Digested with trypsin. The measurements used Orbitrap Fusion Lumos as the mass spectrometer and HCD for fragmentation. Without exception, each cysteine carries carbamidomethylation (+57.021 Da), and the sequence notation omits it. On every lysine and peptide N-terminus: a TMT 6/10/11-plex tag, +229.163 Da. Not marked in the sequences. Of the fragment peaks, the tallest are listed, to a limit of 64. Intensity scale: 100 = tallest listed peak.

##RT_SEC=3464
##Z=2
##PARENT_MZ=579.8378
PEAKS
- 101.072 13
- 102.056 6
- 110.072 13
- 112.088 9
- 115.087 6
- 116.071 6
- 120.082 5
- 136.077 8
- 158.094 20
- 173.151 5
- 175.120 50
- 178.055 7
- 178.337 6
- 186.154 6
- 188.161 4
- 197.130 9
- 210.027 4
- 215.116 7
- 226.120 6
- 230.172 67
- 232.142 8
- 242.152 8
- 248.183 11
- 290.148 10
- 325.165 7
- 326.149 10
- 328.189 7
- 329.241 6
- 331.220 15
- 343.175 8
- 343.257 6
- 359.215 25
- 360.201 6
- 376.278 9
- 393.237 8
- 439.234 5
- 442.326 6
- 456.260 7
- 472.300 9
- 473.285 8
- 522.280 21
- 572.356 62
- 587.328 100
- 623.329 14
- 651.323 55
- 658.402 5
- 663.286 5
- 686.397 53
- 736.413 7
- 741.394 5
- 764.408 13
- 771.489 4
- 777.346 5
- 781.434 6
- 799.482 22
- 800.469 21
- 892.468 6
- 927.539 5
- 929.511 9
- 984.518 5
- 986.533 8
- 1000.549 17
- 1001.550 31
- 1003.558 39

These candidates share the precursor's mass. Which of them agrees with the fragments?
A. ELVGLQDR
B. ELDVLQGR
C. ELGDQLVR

Final answer: B, ELDVLQGR.

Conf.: near certain
Annotation: 175.120 [y1]; 232.142 [y2]; 360.201 [y3]; 473.285 [y4]; 572.356 [y5]; 800.469 [y7]; 359.215 [b1]; 472.300 [b2]; 587.328 [b3]; 686.397 [b4]; 799.482 [b5]; 927.539 [b6]; 158.094 [y1-NH3]; 215.116 [y2-NH3]; 343.175 [y3-NH3]; 456.260 [y4-NH3]; 331.220 [a1]; 658.402 [a4]; 771.489 [a5]; 242.152 [internal-LQ]; 328.189 [internal-LDV]; 101.072 [Imm-Q]; 102.056 [Imm-E]; 112.088 [Imm-R-NH3]; 230.172 [whole tag]